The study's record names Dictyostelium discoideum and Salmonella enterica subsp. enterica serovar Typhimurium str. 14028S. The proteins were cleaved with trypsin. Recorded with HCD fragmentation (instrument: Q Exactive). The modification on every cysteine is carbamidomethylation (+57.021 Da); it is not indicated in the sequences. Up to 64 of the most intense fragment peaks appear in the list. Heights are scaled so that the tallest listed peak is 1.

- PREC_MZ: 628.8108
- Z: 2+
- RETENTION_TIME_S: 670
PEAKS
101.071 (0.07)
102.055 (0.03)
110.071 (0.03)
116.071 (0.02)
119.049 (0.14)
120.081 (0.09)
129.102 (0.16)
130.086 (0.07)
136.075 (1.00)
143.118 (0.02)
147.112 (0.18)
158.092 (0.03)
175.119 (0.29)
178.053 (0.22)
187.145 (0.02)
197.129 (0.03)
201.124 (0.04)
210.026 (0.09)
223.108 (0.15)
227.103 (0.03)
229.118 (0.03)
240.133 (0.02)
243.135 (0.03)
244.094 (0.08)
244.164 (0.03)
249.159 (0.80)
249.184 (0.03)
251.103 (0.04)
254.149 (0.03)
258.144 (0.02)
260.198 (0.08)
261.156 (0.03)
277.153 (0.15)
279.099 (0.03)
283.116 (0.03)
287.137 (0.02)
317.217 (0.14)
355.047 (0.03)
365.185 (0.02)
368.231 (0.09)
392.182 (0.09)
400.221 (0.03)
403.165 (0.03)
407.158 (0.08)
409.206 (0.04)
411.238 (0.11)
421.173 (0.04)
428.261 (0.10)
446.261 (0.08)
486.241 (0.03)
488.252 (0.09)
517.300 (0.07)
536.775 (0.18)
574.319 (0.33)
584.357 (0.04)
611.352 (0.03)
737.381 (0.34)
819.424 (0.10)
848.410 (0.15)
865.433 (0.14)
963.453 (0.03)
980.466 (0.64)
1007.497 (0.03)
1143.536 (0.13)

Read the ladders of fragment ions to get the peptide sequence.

The precursor appears at m/z 628.8108 with charge 2+; its neutral mass is 1255.607 Da.

Starting from water plus a proton (19.018), the y series reads from the C-terminus:
y1 147.112: +128.094 = K
y2 260.198: +113.086 = L/I
y3 317.217: +57.019 = G
y4 446.261: +129.044 = E
y5 517.300: +71.039 = A
y6 574.319: +57.019 = G
y7 737.381: +163.062 = Y
y8 865.433: +128.052 = Q
y9 980.466: +115.033 = D
y10 1143.536: +163.070 = Y
Last y -> MH+ (whole peptide): 113.08 = L/I

b ladder (N-terminus first), start = proton (1.007):
b2 277.153: +276.146 = perhaps L/I + Y (order unknown)
b3 392.182: +115.029 = D

The matched peptide reads LYDQYGAEGLK and has a calculated mass of 1255.608 Da. These steps cannot tell L from I.

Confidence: confident
Fragment assignments:
mz,ion
147.112,y1
260.198,y2
317.217,y3
446.261,y4
517.300,y5
574.319,y6
737.381,y7
865.433,y8
980.466,y9
1143.536,y10
277.153,b2
392.182,b3
129.102,y1-H2O
130.086,y1-NH3
848.410,y8-NH3
963.453,y9-NH3
249.159,a2
244.094,int(DQ)
251.103,int(YD-CO)
279.099,int(YD)
407.158,int(YDQ)
421.173,int(YGAE)
101.071,immonium Q
102.055,immonium E
136.075,immonium Y